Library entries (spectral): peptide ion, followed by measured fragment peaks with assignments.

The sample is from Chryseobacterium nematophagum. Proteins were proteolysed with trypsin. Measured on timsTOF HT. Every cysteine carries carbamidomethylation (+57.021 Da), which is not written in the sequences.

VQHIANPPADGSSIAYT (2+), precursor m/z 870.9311
283.130:96 <y2>
354.163:50 <y3>
365.195:43 <b3>
478.280:46 <b4>
549.318:132 <b5>
585.291:48 <b12-H2O^2>
594.252:61
594.297:59 <b12^2>
620.290:69
624.313:45
635.357:54
635.367:52 <a6>
637.812:56 <b13^2>
638.311:71 <b13^2 13C>
638.331:52
663.357:632 <b6>
664.346:44
679.357:73
681.844:51
700.832:53
725.335:46
749.848:61
755.359:55
796.376:62
797.398:76
829.417:46
838.424:255
928.498:53 <b9>
970.499:84
1043.533:73 <b10>
1078.501:208 <y11>
1079.517:109
1106.555:54
1113.495:75
1159.579:65
1238.606:243
1256.604:376 <b13-H2O>
1331.656:135
1359.671:59
1369.687:254 <b14-H2O>
1370.668:70 <b14-NH3>
1387.705:280 <b14>
1388.690:56
1396.653:404
1429.737:69
1433.703:56
1440.710:246 <b15-H2O>
1458.733:754 <b15>
1460.745:195
1479.719:64
1497.709:311
1524.752:75
1592.795:76
1594.777:80
1604.773:96 <b16-NH3>
1621.794:480 <b16>
1675.827:404
1706.831:72
1721.817:303
1721.847:309
1722.763:44
1739.901:213
1742.847:1000
1742.895:288
Assignment confidence: firm

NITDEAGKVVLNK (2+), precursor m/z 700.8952
261.156:35 <y2>
329.182:23 <b3>
349.179:18
370.177:23
370.961:18
371.185:18
374.224:16
374.242:20 <y3>
426.232:19
444.208:20 <b4>
455.296:16 <y4-H2O>
471.290:21
473.304:32 <y4>
483.269:23
515.817:16
556.223:29 <b5-NH3>
568.371:33
568.396:20
572.375:18 <y5>
573.259:56 <b5>
573.371:16
590.344:44
590.355:29
610.347:16
639.866:21
642.379:23
643.879:17 <y12^2>
644.288:27 <b6>
648.864:24
649.357:18
669.869:19
673.356:15
682.887:21
683.404:17
689.415:54
739.477:17
757.494:68 <y7>
757.509:36
758.485:24
788.492:72
800.415:20
811.494:21 <y8-NH3>
828.534:87 <y8>
913.502:21
914.483:15
917.535:67
918.512:27
928.472:40 <b9>
940.563:17 <y9-NH3>
957.572:51 <y9>
999.562:17
1027.546:59 <b10>
1028.537:17
1030.614:54
1055.549:17
1072.606:109 <y10>
1140.616:50 <b11>
1155.628:60 <y11-H2O>
1173.652:421 <y11>
1286.738:36 <y12>
1356.816:24
1382.759:169
1400.775:1000 <precursor>
1402.780:176
Assignment confidence: firm

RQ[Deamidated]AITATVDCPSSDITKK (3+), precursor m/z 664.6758
276.065:16 <internal DC>
316.150:12 <internal TVD>
376.254:13 <y3>
376.260:14
470.273:42 <b4>
489.343:14 <y4>
509.751:11 <y9-NH3^2>
518.263:60 <y9^2>
553.308:14 <b5-H2O>
571.321:49 <b5>
601.279:12 <internal PSSDIT>
604.367:10 <y5>
604.373:11
614.360:18 <a6>
642.358:138 <b6>
691.397:25 <y6>
691.401:20
699.384:18
715.412:29 <a7>
725.393:145 <b7-H2O>
729.381:22
743.406:211 <b7>
760.423:12 <y7-H2O>
778.430:66 <y7>
814.474:14 <a8>
824.465:46 <b8-H2O>
842.475:88 <b8>
842.481:11
875.484:467 <y8>
939.497:32 <b9-H2O>
957.500:237 <b9>
1018.492:18 <y9-NH3>
1026.522:19
1035.514:63 <y9>
1036.518:98
1117.526:12
1117.533:55 <b10>
1150.539:38 <y10>
1150.545:157
1249.611:35 <y11>
1249.634:16
1350.652:17 <y12>
1955.995:12
1973.996:88
1992.012:1000 <precursor>
Assignment confidence: good